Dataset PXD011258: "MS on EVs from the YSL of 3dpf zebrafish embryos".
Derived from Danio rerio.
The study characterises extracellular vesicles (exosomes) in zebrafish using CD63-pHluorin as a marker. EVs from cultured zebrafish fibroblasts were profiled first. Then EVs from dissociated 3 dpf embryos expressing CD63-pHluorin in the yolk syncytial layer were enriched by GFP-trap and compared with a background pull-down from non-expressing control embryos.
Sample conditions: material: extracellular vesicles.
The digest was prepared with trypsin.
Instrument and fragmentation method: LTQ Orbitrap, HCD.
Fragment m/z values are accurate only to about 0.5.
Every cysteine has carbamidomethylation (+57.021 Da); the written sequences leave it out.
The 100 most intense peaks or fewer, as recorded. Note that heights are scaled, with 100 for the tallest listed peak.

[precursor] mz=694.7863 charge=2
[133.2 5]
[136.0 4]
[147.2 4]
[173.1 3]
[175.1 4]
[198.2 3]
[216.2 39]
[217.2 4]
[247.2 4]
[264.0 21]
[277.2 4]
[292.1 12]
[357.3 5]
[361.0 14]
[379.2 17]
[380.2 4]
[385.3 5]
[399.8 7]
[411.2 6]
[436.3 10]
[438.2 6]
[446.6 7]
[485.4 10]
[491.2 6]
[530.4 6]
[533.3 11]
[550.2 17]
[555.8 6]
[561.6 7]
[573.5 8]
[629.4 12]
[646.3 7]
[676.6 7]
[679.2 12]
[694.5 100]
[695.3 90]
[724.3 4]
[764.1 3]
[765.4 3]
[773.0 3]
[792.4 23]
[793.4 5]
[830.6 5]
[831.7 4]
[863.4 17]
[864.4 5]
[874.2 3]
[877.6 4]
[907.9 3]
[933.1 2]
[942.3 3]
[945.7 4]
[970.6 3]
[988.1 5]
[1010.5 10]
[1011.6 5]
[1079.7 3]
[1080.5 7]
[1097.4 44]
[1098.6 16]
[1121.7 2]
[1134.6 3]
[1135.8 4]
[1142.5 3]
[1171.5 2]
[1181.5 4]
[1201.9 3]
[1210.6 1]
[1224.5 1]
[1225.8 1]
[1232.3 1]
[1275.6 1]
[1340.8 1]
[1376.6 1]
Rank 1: CMSFALENCEK - 99%
Formula: C56H89N15O20S3
Precursor mass error: +0.7 ppm
Share of listed intensity explained: 36%
Backbone bonds with an ion: 8 of 10
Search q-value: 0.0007
Observed mass: 1387.558 Da
Assigned peaks:
- y1, 147.2
- y3, 436.3
- y4, 550.2
- y5, 679.2
- y6, 792.4
- y7, 863.4
- y8, 1010.5
- y9, 1097.4
- b2, 292.1
- b3, 379.2
- y9-17, 1080.5
- y10-18, 1210.6
- b3-18, 361.0
- b10-18, 1224.5
- a1, 133.2
- a2, 264.0
- b3 iso1, 380.2
- y6 iso1, 793.4
- y7 iso1, 864.4
- y8 iso1, 1011.6
- y9 iso1, 1098.6